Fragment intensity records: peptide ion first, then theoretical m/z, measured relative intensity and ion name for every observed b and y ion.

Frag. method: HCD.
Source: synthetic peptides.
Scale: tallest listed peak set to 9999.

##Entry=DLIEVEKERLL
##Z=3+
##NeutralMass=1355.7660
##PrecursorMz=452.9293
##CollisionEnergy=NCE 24
132.102|200 (y1)
229.118|1200 (b2)
342.202|100 (b3)
394.237|100 (y6++)
443.771|600 (y7++)
508.293|2500 (y8++)
530.330|200 (y4)
564.835|9999 (y9++)
621.377|200 (y10++)
658.425|100 (y5)
787.467|200 (y6)
886.536|200 (y7)
$$$$

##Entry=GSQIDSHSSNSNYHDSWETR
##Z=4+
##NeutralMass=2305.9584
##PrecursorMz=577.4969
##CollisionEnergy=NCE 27
145.061|1734 (b2)
175.119|204 (y1)
273.119|714 (b3)
276.167|1224 (y2)
465.707|612 (y7++)
547.239|714 (y8++)
573.908|714 (y14+++)
591.289|204 (y4)
602.919|2245 (y15+++)
604.260|306 (y9++)
641.261|5205 (y16+++)
647.776|510 (y10++)
678.321|714 (y5)
678.956|9999 (y17+++)
704.797|306 (y11++)
721.642|2551 (y18+++)
748.313|714 (y12++)
791.829|1734 (y13++)
793.348|918 (y6)
903.875|204 (y15++)
930.406|204 (y7)
961.388|306 (y16++)
$$$$

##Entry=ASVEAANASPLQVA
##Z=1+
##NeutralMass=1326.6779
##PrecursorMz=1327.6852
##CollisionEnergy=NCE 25
317.182|500 (y3)
458.225|500 (b5)
527.319|9999 (y5)
529.262|600 (b6)
614.351|3899 (y6)
643.305|1100 (b7)
685.388|300 (y7)
714.342|2700 (b8)
799.431|1200 (y8)
801.374|4699 (b9)
870.468|700 (y9)
941.505|400 (y10)
1011.511|1300 (b11)
1070.548|400 (y11)
1139.569|2099 (b12)
1238.638|3899 (b13)
$$$$

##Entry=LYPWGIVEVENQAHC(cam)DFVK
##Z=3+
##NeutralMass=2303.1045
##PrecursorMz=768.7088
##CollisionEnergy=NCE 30
147.113|2470 (y1)
246.181|823 (y2)
277.155|1765 (b2)
393.250|941 (y3)
403.187|353 (y6++)
508.277|471 (y4)
559.756|1059 (y9++)
624.277|706 (y10++)
668.307|1411 (y5)
673.812|1294 (y11++)
738.333|1882 (y12++)
787.867|4939 (y13++)
805.366|2118 (y6)
844.409|1176 (y14++)
872.920|9999 (y15++)
876.403|1882 (y7)
965.959|4704 (y16++)
1004.462|823 (y8)
1014.486|6352 (y17++)
1118.505|1294 (y9)
1247.547|1176 (y10)
1346.616|941 (y11)
1475.658|1294 (y12)
1574.727|471 (y13)
$$$$

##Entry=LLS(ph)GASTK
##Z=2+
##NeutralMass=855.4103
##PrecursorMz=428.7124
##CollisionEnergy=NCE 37
147.113|9999 (y1)
227.175|1400 (b2)
248.160|5297 (y2)
335.193|7402 (y3)
406.230|1500 (y4)
463.251|3300 (y5)
630.249|1100 (y6)
$$$$

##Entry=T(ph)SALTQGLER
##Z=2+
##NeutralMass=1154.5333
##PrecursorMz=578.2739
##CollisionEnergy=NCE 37
175.119|1800 (y1)
269.053|200 (b2)
304.162|200 (y2)
340.090|400 (b3)
417.246|200 (y3)
474.267|1899 (y4)
602.326|1600 (y5)
703.373|5097 (y6)
816.457|9999 (y7)
887.495|1100 (y8)
974.527|1400 (y9)
$$$$

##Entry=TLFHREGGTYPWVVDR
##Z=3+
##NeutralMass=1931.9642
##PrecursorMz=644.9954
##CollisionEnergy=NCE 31
175.119|2500 (y1)
215.139|2600 (b2)
290.146|200 (y2)
386.211|5898 (y6++)
389.214|1200 (y3)
421.219|200 (b7++)
449.730|200 (b8++)
467.743|500 (y7++)
488.283|3401 (y4)
500.254|2099 (b9++)
581.786|1600 (b10++)
630.312|300 (b11++)
674.362|3501 (y5)
717.860|1100 (y12++)
771.415|7997 (y6)
786.389|3501 (y13++)
859.924|9999 (y14++)
898.453|300 (b8)
916.466|200 (y15++)
934.478|300 (y7)
999.501|1000 (b9)
1162.564|2400 (b10)
$$$$

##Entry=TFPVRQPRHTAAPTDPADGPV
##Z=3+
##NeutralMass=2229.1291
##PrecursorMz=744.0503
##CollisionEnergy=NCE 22
215.139|5497 (y2)
249.123|300 (b2)
272.160|3200 (y3)
387.187|1100 (y4)
555.277|3000 (y6)
646.355|400 (b11++)
681.873|1999 (b12++)
780.923|600 (b14++)
838.437|9101 (b15++)
868.405|600 (y9)
886.963|200 (b16++)
922.482|4899 (b17++)
979.995|7201 (b18++)
991.514|1300 (y19++)
1008.506|9999 (b19++)
$$$$

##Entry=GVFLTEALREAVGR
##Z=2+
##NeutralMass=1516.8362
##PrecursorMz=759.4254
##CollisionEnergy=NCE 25
175.119|6699 (y1)
232.140|1400 (y2)
304.166|4099 (b3)
331.209|1999 (y3)
402.246|9999 (y4)
436.259|7699 (y8++)
518.297|2099 (b5)
531.289|3200 (y5)
607.846|1200 (y11++)
647.340|1200 (b6)
681.380|1100 (y12++)
871.511|1100 (y8)
987.562|1100 (b9)
1116.605|6401 (b10)
1187.642|2099 (b11)
1286.710|3100 (b12)
1343.732|3100 (b13)
1361.754|1200 (y12)
$$$$

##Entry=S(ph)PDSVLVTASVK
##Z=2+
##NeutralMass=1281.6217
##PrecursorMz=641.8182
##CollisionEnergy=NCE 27
147.113|900 (y1)
246.181|500 (y2)
265.058|1500 (b2)
333.213|600 (y3)
380.085|500 (b3)
404.250|800 (y4)
467.117|500 (b4)
505.298|2900 (y5)
558.319|2099 (y11++)
604.366|3899 (y6)
717.451|8500 (y7)
816.519|2800 (y8)
903.551|9999 (y9)
1018.578|1700 (y10)
1115.631|400 (y11)
$$$$

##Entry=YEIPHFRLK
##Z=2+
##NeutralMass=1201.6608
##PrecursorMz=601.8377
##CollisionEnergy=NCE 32
147.113|100 (y1)
293.113|8500 (b2)
350.716|1700 (y5++)
399.243|5097 (y6++)
406.197|400 (b3)
416.298|300 (y3)
455.785|1200 (y7++)
520.306|200 (y8++)
563.366|1200 (y4)
700.425|1100 (y5)
797.478|9999 (y6)
910.562|900 (y7)
1039.605|200 (y8)
$$$$

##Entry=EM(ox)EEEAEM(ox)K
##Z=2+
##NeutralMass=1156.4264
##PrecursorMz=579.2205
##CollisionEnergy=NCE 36
147.113|2910 (y1)
277.085|4182 (b2)
294.148|9999 (y2)
406.128|909 (b3)
423.191|1455 (y3)
494.228|5820 (y4)
623.271|4545 (y5)
752.313|3274 (y6)
881.356|4182 (y7)
$$$$